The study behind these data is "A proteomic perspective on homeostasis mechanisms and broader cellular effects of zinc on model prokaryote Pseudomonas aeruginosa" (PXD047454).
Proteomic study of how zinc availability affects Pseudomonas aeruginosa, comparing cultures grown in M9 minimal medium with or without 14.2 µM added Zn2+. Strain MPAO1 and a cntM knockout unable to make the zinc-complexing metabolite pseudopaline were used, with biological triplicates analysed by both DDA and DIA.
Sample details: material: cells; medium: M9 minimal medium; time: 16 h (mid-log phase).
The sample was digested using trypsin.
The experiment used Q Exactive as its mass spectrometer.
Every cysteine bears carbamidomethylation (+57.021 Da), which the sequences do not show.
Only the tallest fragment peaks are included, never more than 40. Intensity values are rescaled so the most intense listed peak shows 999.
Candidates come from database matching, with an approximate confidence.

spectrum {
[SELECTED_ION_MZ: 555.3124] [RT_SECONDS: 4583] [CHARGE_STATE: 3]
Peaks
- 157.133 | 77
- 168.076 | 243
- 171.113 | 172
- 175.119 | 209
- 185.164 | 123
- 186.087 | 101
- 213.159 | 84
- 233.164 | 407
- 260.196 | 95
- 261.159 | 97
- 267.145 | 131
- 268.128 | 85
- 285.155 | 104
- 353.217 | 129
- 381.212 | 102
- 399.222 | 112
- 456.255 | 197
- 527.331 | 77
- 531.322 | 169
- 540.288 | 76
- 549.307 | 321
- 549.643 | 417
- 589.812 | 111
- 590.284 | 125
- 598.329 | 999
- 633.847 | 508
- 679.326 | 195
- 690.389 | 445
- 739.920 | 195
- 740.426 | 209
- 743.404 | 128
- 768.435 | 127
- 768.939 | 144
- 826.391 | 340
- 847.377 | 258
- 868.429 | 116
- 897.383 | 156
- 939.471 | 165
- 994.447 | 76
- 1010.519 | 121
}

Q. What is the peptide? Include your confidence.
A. QGVLAPQARPDTAALR
P(correct): 99%

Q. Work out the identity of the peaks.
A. 175.119 = y1, 531.322 = y5, 743.404 = y7, 598.329 = y11²⁺, 633.847 = y12²⁺, 690.389 = y13²⁺, 739.920 = y14²⁺, 768.435 = y15²⁺, 186.087 = b2, 285.155 = b3, 589.812 = y11-NH3²⁺, 168.076 = b2-H2O, 267.145 = b3-H2O, 268.128 = b3-NH3, 381.212 = b4-NH3, 549.307 = precursor-H2O³⁺, 185.164 = int. VL-CO, 213.159 = int. VL, 549.643 = precursor-H2O³⁺ 13C, 740.426 = y14²⁺ 13C, 768.939 = y15²⁺ 13C

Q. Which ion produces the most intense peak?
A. Peak m/z 598.329 -> y11²⁺: the last 11 residues (PQARPDTAALR), charge 2+.

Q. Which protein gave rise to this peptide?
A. N-succinylarginine dihydrolase (astB, O50175), residues 59 to 74.

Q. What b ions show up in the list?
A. b2 and b3.